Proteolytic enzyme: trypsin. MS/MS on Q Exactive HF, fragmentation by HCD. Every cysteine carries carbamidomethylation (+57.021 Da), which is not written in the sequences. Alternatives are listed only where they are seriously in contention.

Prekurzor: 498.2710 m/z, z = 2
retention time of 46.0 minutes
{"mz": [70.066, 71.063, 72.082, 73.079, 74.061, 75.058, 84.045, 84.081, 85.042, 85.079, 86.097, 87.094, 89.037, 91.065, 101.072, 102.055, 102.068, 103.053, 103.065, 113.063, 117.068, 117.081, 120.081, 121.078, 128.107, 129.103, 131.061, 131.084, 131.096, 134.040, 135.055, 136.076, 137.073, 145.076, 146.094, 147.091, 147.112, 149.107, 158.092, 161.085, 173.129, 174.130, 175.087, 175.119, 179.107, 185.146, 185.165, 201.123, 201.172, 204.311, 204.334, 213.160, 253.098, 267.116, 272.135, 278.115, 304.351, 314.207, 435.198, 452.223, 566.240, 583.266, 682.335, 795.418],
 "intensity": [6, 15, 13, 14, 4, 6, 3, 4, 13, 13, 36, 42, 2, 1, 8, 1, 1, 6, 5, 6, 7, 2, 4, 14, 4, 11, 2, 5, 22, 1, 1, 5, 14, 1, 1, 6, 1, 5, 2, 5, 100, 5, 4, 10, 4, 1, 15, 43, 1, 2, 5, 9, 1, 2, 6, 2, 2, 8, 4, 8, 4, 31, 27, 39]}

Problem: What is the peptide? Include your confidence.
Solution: TVLVMYNR
P(correct): 0.99
Next best: none close

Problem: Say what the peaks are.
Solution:
* 72.082 = V immonium
* 74.061 = a1
* 86.097 = L/I immonium
* 136.076 = Y immonium
* 158.092 = y1-NH3
* 173.129 = a2
* 175.119 = y1
* 185.165 = internal VL-CO
* 201.123 = b2
* 213.160 = internal VL
* 272.135 = y2-NH3
* 278.115 = internal YN
* 314.207 = b3
* 435.198 = y3-NH3
* 452.223 = y3
* 566.240 = y4-NH3
* 583.266 = y4
* 682.335 = y5
* 795.418 = y6